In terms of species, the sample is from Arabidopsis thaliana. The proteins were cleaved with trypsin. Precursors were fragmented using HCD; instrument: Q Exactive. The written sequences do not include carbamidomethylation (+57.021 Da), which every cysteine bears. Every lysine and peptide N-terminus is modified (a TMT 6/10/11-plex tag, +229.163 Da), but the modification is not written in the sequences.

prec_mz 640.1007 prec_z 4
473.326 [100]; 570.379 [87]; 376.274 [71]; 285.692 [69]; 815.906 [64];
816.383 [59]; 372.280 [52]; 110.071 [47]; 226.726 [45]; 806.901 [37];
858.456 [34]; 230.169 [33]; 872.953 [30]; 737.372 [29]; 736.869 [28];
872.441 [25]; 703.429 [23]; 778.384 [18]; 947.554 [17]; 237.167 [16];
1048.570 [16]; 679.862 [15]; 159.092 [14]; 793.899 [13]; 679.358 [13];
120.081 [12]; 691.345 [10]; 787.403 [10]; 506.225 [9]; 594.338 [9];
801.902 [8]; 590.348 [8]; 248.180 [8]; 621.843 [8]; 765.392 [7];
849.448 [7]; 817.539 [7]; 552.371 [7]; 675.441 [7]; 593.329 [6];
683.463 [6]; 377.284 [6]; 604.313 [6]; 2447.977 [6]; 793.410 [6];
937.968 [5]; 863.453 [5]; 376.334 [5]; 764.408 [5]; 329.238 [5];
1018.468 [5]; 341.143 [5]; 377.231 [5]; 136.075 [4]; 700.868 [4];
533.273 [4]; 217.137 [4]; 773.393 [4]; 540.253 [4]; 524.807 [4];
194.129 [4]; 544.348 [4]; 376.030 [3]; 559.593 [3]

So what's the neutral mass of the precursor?
Using (m/z − 1.00728) × 4, the mass is 2556.374 Da.

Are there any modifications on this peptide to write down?
Nope.

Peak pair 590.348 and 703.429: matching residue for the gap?
That is a gap of 113.081, so it matches leucine or isoleucine (L/I) (residue mass 113.084).

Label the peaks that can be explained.
y1 at 376.274, y2 at 473.326, y2 2+ at 237.167, y3 at 570.379, y3 2+ at 285.692, y4 at 683.463, b4 at 590.348, b5 at 703.429, b7 at 947.554, b9 2+ at 593.329, b10 2+ at 621.843, b11 2+ at 679.358, b12 2+ at 736.869, b13 2+ at 787.403, b14 2+ at 815.906, b15 2+ at 872.441, b16 2+ at 937.968, y3-H2O at 552.371, b13-H2O 2+ at 778.384, b14-H2O 2+ at 806.901, a5 at 675.441, imm H at 110.071, imm F at 120.081, cleaved tag at 230.169, y1 isotope at 377.284, b11 2+ isotope at 679.862, b12 2+ isotope at 737.372, b15 2+ isotope at 872.953

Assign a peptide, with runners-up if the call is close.
FVGGIIMTHGDDTGLMLPPK
Estimated confidence: almost certain, 99%

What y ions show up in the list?
y1, y2, y3 and y4.